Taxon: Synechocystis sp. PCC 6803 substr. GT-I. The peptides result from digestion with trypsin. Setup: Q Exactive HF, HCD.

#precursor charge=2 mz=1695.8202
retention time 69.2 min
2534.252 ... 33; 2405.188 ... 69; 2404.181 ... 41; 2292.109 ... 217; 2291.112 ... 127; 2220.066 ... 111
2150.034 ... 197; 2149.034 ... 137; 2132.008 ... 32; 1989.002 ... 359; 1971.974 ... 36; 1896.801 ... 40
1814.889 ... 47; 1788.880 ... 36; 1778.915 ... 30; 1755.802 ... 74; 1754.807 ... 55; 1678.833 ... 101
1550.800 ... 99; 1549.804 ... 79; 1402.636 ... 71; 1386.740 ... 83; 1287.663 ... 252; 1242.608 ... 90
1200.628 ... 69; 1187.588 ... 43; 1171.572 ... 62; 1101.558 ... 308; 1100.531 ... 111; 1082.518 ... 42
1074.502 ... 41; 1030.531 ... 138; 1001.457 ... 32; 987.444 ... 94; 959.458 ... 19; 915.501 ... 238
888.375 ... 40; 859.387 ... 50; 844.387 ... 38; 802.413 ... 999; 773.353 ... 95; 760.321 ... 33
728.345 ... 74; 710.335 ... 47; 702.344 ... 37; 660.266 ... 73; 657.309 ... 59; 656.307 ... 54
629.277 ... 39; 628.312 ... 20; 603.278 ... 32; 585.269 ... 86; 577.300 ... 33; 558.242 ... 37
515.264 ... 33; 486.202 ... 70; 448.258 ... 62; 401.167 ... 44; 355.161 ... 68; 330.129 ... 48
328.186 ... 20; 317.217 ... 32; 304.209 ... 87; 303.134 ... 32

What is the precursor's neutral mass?
Take the m/z, subtract 1.00728, multiply what remains by 2, and you get 3389.626 Da.

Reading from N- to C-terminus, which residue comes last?
K (lysine).

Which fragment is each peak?
317.217 y3 +VAK
448.258 y4 +M
577.300 y5 +E
802.413 y7 +PQ
915.501 y8 +I
1030.531 y9 +D
1101.558 y10 +A
1200.628 y11 +V
1287.663 y12 +S
1386.740 y13 +V
1549.804 y14 +Y
1678.833 y15 +E
1989.002 y18 +PNV
2149.034 y19 +C[Carbamidomethyl]
2220.066 y20 +A
2291.112 y21 +A
2404.181 y22 +I
328.186 b3 +DLV
558.242 b5 +N[Deamidated]D
657.309 b6 +V
728.345 b7 +A
859.387 b8 +M
987.444 b9 +Q
1100.531 b10 +I
1171.572 b11 +A
1242.608 b12 +A
1402.636 b13 +C[Carbamidomethyl]
1971.974 y18-17
2132.008 y19-17
710.335 b7-18
1082.518 b10-18
330.129 int VN[Deamidated]D
355.161 int PQE
401.167 int N[Deamidated]DVA
486.202 int PQEM
585.269 int PQEMV
603.278 int PNVEY
656.307 int PQEMVA
702.344 int PNVEYV
1550.800 y14+i
2150.034 y19+i
2292.109 y21+i
2405.188 y22+i

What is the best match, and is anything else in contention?
DLVN[Deamidated]DVAMQIAAC[Carbamidomethyl]PNVEYVSVADIPQEMVAK
ID confidence: fairly high

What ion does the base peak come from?
The identity of the m/z 802.413 peak is y7: the last 7 residues (PQEMVAK), charge 1+.

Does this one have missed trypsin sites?
Zero.